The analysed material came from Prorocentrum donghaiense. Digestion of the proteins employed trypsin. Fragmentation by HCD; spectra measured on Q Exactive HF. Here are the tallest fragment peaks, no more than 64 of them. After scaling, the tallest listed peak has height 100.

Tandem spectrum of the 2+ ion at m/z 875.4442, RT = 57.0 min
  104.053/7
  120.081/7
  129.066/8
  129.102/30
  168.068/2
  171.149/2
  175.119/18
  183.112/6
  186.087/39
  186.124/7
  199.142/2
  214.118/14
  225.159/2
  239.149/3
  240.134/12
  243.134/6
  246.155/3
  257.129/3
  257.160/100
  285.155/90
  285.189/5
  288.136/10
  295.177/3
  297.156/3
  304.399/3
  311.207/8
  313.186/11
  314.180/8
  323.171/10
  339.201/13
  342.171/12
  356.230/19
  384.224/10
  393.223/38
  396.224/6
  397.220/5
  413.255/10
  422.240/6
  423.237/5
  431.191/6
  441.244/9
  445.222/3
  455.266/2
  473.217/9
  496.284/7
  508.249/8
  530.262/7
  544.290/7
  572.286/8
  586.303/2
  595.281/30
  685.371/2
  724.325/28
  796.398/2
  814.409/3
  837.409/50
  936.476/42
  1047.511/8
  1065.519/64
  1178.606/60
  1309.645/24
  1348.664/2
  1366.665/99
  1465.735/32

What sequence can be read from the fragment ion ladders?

Precursor (2+) at m/z 875.4442: neutral mass 1748.874 Da.

y ions in order from the C-terminus, measured from water plus a proton (19.018):
y1 175.119: +156.101 = R
y2 246.155: +71.036 = A
y3 393.223: +147.068 = F
y4 508.249: +115.026 = D
y5 595.281: +87.032 = S
y6 724.325: +129.044 = E
y7 837.409: +113.084 = L/I
y8 936.476: +99.067 = V
y9 1065.519: +129.043 = E
y10 1178.606: +113.087 = L/I
y11 1309.645: +131.039 = M
y12 1366.665: +57.020 = G
y13 1465.735: +99.070 = V
Gap from the last y ion to MH+: 284.15 = maybe F + H, or Q + R; order not shown

b ladder (N-terminus first), start = proton (1.007):
b ion 129.066: +128.059 = maybe Q, or A + G; order not shown
b ion 186.087: +57.021 = G
b ion 285.155: +99.068 = V
b ion 384.224: +99.069 = V
b ion 441.244: +57.020 = G
b ion 572.286: +131.042 = M
b ion 685.371: +113.085 = L/I
b ion 814.409: +129.038 = E

These steps get as far as [gap 128.059]GVVGMLEVLESDFAR, leaving the gaps open. Read L as L or I.

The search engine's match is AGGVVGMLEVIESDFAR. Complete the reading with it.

128.059 = AG (calculated 128.059)
Total: 1748.877 Da calculated, 1748.874 Da from the precursor.

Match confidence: secure
Peak identities: {"imm(M)": 104.053, "imm(F)": 120.081, "b2+": 129.066, "int(VV-CO)": 171.149, "y1+": 175.119, "b3+": 186.087, "int(VV)": 199.142, "int(GGV)": 214.118, "int(LE)": 243.134, "y2+": 246.155, "a4+": 257.160, "b4+": 285.155, "int(VGM)": 288.136, "int(GGVV)": 313.186, "a5+": 356.230, "b5+": 384.224, "y3+": 393.223, "b6-H2O+": 423.237, "b6+": 441.244, "y4+": 508.249, "a7+": 544.290, "b7+": 572.286, "y5+": 595.281, "b8+": 685.371, "y6+": 724.325, "b9-H2O+": 796.398, "b9+": 814.409, "y7+": 837.409, "y8+": 936.476, "y9-H2O+": 1047.511, "y9+": 1065.519, "y10+": 1178.606, "y11+": 1309.645, "y12-H2O+": 1348.664, "y12+": 1366.665, "y13+": 1465.735}